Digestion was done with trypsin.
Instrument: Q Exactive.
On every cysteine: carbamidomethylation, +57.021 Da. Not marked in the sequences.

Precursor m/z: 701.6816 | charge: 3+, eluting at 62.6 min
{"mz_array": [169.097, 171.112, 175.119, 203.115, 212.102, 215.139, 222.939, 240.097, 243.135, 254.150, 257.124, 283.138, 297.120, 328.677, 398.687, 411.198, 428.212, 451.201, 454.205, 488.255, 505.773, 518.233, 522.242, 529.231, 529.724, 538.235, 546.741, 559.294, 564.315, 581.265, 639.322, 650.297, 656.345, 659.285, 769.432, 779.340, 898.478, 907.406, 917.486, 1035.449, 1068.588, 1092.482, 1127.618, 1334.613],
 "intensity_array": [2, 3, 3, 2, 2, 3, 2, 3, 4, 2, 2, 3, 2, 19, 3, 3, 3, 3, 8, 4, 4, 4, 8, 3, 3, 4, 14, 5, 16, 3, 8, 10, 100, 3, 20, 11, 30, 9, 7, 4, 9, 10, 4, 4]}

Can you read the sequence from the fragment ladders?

Converting the precursor at m/z 701.6816 (3+) to neutral mass gives 2102.023 Da.

We read the y series from the C-terminus, starting from water plus a proton (19.018):
y1 175.119: +156.101 = R
y? 488.255: +313.136 = residues left unassigned
y? 559.294: +71.039 = A
y? 656.345: +97.051 = P
y? 769.432: +113.087 = L/I
y? 898.478: +129.046 = E
y? 1068.588: +170.110 = maybe A + V, or G + L/I; order not shown
The last y ion falls 1034.44 short of MH+, which corresponds to residues left unassigned

b fragments, read from the N-terminus, starting with one proton (1.007):
b? 451.201: +450.194 = residues left unassigned
b? 522.242: +71.041 = A
b? 650.297: +128.055 = Q
b? 779.340: +129.043 = E
b? 907.406: +128.066 = Q
b? 1035.449: +128.043 = Q
b? 1092.482: +57.033 = G
b? 1334.613: +242.131 = maybe E + L/I, or K + N; order not shown

b 1092.482 plus y 898.478 differs from the neutral mass plus two protons by 113.08 = L/I

What the steps support is <450.194>AQEQQGLELPA<313.136>R; they leave the rest open. L = Leu or Ile.

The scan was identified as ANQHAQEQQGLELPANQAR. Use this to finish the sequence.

The gap of 450.194 is ANQH, calculated 450.198.
The gap of 313.136 is NQA, calculated 313.139.
Peptide mass: 2102.025 Da (calculated).

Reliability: 0.99
Matched peaks: 169.097 [internal PA], 171.112 [internal GL], 175.119 [y(1)], 215.139 [internal LE-CO], 243.135 [internal LE], 257.124 [internal QQ], 283.138 [internal PAN], 297.120 [b(3)-NH3], 328.677 [y(6)^2+], 411.198 [internal PANQ], 428.212 [internal QGLE], 451.201 [b(4)], 454.205 [b(8)^2+], 488.255 [y(4)], 518.233 [b(9)^2+], 522.242 [b(5)], 538.235 [b(10)-NH3^2+], 546.741 [b(10)^2+], 559.294 [y(5)], 639.322 [y(6)-NH3], 650.297 [b(6)], 656.345 [y(6)], 659.285 [b(12)-NH3^2+], 769.432 [y(7)], 779.340 [b(7)], 898.478 [y(8)], 907.406 [b(8)], 1035.449 [b(9)], 1068.588 [y(10)], 1092.482 [b(10)], 1334.613 [b(12)]